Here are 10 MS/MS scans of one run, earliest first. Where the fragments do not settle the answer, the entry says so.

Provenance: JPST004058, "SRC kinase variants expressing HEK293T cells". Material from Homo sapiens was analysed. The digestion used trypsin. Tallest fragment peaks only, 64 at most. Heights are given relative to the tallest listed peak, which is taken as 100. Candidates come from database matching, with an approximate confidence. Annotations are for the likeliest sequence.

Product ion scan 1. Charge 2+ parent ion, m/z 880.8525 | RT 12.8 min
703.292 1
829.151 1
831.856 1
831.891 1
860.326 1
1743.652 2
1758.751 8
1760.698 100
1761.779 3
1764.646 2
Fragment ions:
p-H3PO4++: 831.856
p: 1760.698
Call: LY[+79.9663]NSEESRPY[+79.9663]TNK (confidence 0.10); LY[+79.9663]NSEES[+79.9663]RPYTNK (confidence 0.10); LYNSEES[+79.9663]RPY[+79.9663]TNK (confidence 0.05); LY[+79.9663]NS[+79.9663]EESRPYTNK (confidence 0.05)

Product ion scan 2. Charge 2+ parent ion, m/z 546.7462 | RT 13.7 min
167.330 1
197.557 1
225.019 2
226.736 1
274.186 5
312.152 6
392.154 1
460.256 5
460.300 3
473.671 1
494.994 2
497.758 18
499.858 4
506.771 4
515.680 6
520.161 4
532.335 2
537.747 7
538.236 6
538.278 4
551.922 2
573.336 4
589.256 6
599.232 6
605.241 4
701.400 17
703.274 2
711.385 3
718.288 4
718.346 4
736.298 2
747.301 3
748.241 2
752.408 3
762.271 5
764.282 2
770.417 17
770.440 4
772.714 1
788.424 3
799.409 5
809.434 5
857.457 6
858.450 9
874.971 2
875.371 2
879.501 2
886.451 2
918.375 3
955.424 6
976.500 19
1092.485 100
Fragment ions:
y2: 274.186
y4: 460.256
y5: 573.336
y6: 701.400
y8: 955.424
b4: 520.161
b6: 762.271
b8: 918.375
y7-H3PO4: 770.417
y8-H3PO4: 857.457
p-H3PO4++: 497.758
p-H2O++: 537.747
p-NH3++: 538.236
p: 1092.485
Call: HSS[+79.9663]QIEGVR (confidence 0.50); HS[+79.9663]SQIEGVR (confidence 0.50)
Organism: Homo sapiens

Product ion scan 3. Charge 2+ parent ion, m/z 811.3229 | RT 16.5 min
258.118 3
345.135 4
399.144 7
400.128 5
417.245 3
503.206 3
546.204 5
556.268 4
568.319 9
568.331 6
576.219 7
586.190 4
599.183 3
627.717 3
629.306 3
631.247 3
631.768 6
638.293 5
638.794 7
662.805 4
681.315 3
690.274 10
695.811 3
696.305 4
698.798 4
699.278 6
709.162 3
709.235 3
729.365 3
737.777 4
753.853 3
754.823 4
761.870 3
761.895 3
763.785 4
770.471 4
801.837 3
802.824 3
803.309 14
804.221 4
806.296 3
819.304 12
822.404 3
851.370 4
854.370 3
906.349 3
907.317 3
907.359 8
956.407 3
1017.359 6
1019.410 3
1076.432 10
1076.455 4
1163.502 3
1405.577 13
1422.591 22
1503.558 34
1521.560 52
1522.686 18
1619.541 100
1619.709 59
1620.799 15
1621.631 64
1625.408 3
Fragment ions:
y4: 576.219
y5: 690.274
y6: 819.304
y7: 906.349
y8: 1019.410
y9: 1076.432
b4: 546.204
b3-H2O: 399.144
b3-NH3: 400.128
b5-NH3: 586.190
b6-NH3: 699.278
p: 1621.631
Call: QC[+57.0215]QEGLSENSAY[+79.9663]R (confidence 0.60); QC[+57.0215]QEGLSENS[+79.9663]AYR (confidence 0.25)
Organism: Homo sapiens

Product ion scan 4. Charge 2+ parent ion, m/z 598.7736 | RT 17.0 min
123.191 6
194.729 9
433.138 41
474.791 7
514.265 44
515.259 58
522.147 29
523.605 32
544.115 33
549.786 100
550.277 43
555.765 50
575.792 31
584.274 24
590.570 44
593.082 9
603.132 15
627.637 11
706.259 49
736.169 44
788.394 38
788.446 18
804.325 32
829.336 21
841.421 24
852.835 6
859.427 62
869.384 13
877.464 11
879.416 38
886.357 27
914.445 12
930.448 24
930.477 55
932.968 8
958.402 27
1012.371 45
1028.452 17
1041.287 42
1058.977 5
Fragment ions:
y7: 829.336
y8: 886.357
y10: 1028.452
y8-H3PO4: 788.394
y9-H3PO4: 859.427
y10-H3PO4: 930.477
y11-H3PO4++: 514.265
p-H3PO4++: 549.786
Call: APAAGES[+79.9663]LSGTR (confidence 0.40); APAAGESLS[+79.9663]GTR (confidence 0.35); APAAGESLSGT[+79.9663]R (confidence 0.15)
Organism: Homo sapiens

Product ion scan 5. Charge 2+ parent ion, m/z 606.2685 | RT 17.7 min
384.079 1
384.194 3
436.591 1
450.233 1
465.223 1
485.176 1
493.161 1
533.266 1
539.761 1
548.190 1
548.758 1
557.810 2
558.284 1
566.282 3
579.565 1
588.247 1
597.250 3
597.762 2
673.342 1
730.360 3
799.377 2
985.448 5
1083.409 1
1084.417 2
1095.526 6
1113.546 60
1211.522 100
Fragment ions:
y5: 673.342
y6: 730.360
y9: 1083.409
y7-H3PO4: 799.377
y9-H3PO4: 985.448
b4-H3PO4: 384.194
p-H2O++: 597.250
p-NH3++: 597.762
p: 1211.522
Call: KGES[+79.9663]GQSWPR (confidence 0.90)
Chemical formula: C48H75N16O19P; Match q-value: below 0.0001; Organism: Homo sapiens

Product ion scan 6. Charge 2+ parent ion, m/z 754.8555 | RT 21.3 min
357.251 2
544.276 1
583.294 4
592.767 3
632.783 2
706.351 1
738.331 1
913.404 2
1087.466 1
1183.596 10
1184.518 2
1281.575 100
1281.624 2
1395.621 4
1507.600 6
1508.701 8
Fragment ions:
y3: 357.251
y9: 913.404
y11: 1087.466
y12: 1184.518
y12++: 592.767
y13: 1281.575
y14: 1395.621
y13-H3PO4: 1183.596
y13-NH3++: 632.783
p: 1508.701
Call: INPPSSGGTSSS[+79.9663]PIK (confidence 0.50); INPPSSGGTS[+79.9663]SSPIK (confidence 0.15); INPPSSGGTSS[+79.9663]SPIK (confidence 0.15); INPPSSGGT[+79.9663]SSSPIK (confidence 0.10)
Organism: Homo sapiens

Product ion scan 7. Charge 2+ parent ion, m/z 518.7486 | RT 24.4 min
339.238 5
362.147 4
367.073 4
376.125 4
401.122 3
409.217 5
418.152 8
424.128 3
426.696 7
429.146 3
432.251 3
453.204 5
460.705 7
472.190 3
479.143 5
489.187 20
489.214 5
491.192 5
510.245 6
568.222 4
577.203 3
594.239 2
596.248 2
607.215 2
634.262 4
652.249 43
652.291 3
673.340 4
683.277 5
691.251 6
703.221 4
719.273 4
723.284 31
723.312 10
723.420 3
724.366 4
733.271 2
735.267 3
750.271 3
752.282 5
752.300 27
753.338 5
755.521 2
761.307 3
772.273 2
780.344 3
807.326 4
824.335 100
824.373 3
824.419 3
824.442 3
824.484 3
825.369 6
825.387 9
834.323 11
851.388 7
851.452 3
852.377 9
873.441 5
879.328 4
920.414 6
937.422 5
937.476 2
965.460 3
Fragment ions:
y2: 418.152
y3: 489.187
y4: 652.249
y5: 723.284
y5++: 362.147
y6: 824.335
y7: 937.422
y2-NH3: 401.122
y7-NH3++: 460.705
Call: VLTAYAY[+79.9663]R (confidence 0.99)
Chemical formula: C45H70N11O15P; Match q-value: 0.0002; Organism: Homo sapiens

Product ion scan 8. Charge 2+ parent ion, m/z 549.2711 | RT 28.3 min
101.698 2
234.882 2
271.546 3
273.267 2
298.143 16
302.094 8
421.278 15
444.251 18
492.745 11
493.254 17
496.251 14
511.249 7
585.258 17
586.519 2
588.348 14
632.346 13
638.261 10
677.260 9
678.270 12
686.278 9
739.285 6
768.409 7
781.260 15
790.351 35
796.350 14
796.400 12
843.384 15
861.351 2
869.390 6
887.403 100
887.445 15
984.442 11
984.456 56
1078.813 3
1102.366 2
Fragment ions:
y5: 677.260
y6: 790.351
y7: 887.403
y8: 984.456
b4: 421.278
y7-H2O: 869.390
Call: LPPITY[+79.9663]TGR (confidence 0.98)
Chemical formula: C47H77N12O16P; Organism: Homo sapiens

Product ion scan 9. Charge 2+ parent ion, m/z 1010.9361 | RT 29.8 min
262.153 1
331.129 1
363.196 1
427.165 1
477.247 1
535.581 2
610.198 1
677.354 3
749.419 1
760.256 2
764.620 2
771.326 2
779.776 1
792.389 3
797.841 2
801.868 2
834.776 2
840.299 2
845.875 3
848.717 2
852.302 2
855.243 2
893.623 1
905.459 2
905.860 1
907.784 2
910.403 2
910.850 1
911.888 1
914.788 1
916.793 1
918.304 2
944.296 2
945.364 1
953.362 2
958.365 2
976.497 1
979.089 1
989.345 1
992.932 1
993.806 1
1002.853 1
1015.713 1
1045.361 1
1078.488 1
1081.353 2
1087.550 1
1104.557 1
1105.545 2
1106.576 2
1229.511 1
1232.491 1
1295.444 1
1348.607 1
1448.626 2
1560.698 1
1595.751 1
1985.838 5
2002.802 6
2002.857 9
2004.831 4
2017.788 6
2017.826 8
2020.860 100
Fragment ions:
y2: 262.153
y3: 363.196
y4: 477.247
y6: 677.354
y7: 792.389
y8: 905.459
y9: 976.497
y10: 1104.557
y12: 1448.626
y14++: 845.875
y15++: 910.403
b3: 331.129
b8: 1045.361
y10-NH3: 1087.550
b4-H2O: 427.165
p: 2020.860
Call: NSENQTY[+79.9663]QALDSLNTSR (confidence 0.55); NSENQT[+79.9663]YQALDSLNTSR (confidence 0.35)
Organism: Homo sapiens

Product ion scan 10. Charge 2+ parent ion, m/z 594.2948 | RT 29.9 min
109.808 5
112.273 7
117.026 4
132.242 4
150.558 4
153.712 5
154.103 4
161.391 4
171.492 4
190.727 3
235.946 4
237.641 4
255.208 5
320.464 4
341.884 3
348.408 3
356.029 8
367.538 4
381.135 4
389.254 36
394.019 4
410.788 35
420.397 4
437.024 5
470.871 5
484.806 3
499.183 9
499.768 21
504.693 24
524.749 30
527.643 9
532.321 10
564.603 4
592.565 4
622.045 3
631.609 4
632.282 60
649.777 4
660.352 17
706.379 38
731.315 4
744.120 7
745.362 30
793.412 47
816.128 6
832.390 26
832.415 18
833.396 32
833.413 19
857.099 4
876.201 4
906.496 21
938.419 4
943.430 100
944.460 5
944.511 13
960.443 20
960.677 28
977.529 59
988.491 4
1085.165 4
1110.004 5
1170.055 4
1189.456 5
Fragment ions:
y3: 389.254
y4: 632.282
y5: 745.362
y6: 832.390
y7: 960.443
y7-NH3: 943.430
Call: NIQSIY[+79.9663]TIR (confidence 0.99)
Chemical formula: C49H83N14O18P; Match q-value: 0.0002; Organism: Homo sapiens